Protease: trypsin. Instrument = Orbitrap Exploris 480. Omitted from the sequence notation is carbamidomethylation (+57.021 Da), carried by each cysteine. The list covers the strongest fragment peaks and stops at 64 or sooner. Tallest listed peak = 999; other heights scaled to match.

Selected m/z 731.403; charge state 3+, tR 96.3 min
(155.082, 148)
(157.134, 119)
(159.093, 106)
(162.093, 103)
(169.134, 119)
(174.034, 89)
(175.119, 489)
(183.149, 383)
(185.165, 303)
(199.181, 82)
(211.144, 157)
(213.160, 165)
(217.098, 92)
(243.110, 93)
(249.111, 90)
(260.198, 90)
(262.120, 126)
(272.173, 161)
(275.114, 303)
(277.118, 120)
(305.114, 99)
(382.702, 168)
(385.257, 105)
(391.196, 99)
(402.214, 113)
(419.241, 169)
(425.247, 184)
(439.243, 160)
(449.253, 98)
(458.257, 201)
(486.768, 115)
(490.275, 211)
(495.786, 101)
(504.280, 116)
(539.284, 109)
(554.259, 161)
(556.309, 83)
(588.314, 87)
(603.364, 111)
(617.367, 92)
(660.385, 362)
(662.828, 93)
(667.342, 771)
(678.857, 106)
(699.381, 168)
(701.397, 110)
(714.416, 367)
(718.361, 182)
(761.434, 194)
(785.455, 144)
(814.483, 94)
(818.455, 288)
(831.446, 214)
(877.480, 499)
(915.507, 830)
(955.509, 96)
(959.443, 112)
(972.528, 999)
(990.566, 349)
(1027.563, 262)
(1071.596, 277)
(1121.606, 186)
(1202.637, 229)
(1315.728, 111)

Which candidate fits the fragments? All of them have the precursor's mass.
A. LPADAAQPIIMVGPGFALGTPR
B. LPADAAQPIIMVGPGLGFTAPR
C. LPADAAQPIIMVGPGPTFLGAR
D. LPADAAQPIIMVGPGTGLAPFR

Option D: LPADAAQPIIMVGPGTGLAPFR. Matched b and y ions: 17 for A, 17 for B, 16 for C and 20 for D.

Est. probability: 99%
Peak assignments: GP internal at 155.082; y(1) at 175.119; a(2) at 183.149; b(2) at 211.144; y(3)-NH3 at 402.214; y(3) at 419.241; y(9)-H2O 2+ at 449.253; y(9) 2+ at 458.257; y(10) 2+ at 486.768; y(4) at 490.275; b(6) at 539.284; PADAAQ internal at 554.259; y(5) at 603.364; y(6) at 660.385; b(7) at 667.342; y(7) at 761.434; y(8) at 818.455; b(9) at 877.480; y(9) at 915.507; y(10)-NH3 at 955.509; y(10) at 972.528; b(10) at 990.566; y(11) at 1071.596; b(11) at 1121.606; y(12) at 1202.637; y(13) at 1315.728